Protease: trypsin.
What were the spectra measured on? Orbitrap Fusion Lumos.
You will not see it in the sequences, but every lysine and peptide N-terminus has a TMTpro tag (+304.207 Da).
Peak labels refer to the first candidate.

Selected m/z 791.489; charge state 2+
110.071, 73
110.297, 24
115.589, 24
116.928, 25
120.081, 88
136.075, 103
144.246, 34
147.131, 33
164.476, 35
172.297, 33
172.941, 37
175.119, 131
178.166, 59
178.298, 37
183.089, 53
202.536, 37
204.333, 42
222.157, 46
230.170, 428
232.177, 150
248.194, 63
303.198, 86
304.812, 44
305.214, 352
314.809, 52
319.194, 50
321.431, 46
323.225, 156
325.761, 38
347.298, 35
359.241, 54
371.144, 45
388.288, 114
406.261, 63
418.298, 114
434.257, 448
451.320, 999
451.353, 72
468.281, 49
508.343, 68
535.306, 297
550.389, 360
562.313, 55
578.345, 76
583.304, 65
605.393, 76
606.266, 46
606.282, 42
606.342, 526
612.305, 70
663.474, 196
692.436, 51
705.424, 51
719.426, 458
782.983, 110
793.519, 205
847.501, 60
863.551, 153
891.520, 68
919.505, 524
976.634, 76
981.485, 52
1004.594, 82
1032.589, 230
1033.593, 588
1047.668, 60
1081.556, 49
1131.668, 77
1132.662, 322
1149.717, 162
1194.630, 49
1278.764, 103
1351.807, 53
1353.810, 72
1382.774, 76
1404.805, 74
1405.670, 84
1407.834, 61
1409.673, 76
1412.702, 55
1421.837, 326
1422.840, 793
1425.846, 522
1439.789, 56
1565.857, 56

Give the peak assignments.
y1 451.320 | y2 550.389 | y3 663.474 | y5 863.551 | y6 976.634 | y7 1047.668 | b1 434.257 | b2 535.306 | b3 606.342 | b4 719.426 | b6 919.505 | b7 1032.589 | b8 1131.668 | a1 406.261 | a3 578.345 | a7 1004.594 | parent-NH3(2+) 782.983 | whole tag 305.214

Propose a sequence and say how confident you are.
Q[Deamidated]TALAELVK
Estimated confidence: 0.99
Competing matches: none close